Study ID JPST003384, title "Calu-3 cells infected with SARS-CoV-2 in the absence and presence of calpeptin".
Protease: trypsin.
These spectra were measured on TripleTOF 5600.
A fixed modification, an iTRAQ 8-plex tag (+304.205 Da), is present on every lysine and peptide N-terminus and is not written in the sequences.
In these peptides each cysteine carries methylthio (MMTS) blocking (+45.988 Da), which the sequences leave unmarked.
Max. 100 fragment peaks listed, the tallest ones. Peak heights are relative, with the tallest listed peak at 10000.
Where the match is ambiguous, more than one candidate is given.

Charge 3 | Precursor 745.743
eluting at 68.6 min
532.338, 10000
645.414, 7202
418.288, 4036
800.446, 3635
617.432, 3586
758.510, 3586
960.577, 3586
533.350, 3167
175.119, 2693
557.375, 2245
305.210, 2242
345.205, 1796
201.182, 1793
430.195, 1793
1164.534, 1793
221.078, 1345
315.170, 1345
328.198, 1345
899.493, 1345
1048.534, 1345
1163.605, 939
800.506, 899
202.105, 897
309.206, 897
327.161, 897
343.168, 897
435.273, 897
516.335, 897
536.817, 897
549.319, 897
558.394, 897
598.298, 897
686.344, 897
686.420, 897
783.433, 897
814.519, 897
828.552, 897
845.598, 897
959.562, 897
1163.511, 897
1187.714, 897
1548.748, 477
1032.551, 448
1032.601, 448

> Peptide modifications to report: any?
Modifications to report: none.

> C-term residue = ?
It is arginine (R).

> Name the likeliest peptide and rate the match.
LNIISNLDCVNEVIGIR
Posterior probability: 0.99

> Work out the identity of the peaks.
175.119 y1, 328.198 y3-NH3, 430.195 internal SNLD, 532.338 b2, 557.375 y5, 617.432 a3, 645.414 b3, 686.420 y6, 758.510 b4, 783.433 y7-NH3, 800.446 y7, 1048.534 y9, 1187.714 b8

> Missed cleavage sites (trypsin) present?
None.

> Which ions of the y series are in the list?
y1, y5, y6, y7 and y9.

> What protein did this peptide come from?
Serine/threonine-protein phosphatase 2A 65 kDa regulatory subunit A alpha isoform (PPP2R1A, P30153), residues 382 to 398 (other genes whose proteins hold it: 1).